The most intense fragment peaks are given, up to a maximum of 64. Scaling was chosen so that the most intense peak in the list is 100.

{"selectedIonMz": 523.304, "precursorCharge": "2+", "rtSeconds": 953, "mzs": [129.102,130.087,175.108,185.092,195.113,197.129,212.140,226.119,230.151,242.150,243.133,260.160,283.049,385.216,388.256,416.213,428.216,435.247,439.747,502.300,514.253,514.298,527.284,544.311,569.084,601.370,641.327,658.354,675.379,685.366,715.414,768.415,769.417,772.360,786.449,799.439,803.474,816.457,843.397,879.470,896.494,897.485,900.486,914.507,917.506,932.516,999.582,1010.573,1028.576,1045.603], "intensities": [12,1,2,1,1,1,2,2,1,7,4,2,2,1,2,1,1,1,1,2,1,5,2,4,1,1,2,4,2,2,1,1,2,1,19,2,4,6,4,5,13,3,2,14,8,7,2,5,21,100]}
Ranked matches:
#1 KTTNVNKQL, almost certain
Modified residues: none | Monoisotopic mass: 1044.5928 Da | Protein: G2/mitotic-specific cyclin-B2 (CCNB2, O95067) | Species: Homo sapiens | Observed mass: 1044.593 Da
Explained peaks: 1045.603 precursor | 786.449 b7 | 914.507 b8 | 896.494 b8-H2O | 917.506 y8 | 242.150 y2-H2O | 816.457 y7 | 514.298 precursor-H2O++ | 658.354 b6 | 544.311 b5 | 243.133 y2-NH3 | 897.485 b8-NH3 | 641.327 b6-NH3 | 769.417 b7-NH3 | 260.160 y2 | 502.300 y4 | 212.140 b2-H2O | 799.439 y7-NH3 | 900.486 y8-NH3 | 388.256 y3 | 527.284 b5-NH3 | 230.151 b2 | 715.414 y6 | 428.216 b4-NH3 | 416.213 internal-TTNV | 601.370 y5 | 385.216 b7-NH3++

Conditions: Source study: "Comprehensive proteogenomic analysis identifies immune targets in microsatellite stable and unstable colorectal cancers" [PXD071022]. The sample derives from Homo sapiens. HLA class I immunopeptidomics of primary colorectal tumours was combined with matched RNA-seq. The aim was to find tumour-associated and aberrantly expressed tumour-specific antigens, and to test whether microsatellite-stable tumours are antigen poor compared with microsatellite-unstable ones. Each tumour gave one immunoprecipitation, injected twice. Conditions of this sample: material: primary tumor tissue (colon); clinical group: colorectal adenocarcinoma; extract: HLA class I peptides (W6/32 immunoprecipitation). No protease digestion was performed before the peptides were measured. Data were collected on Orbitrap Ascend.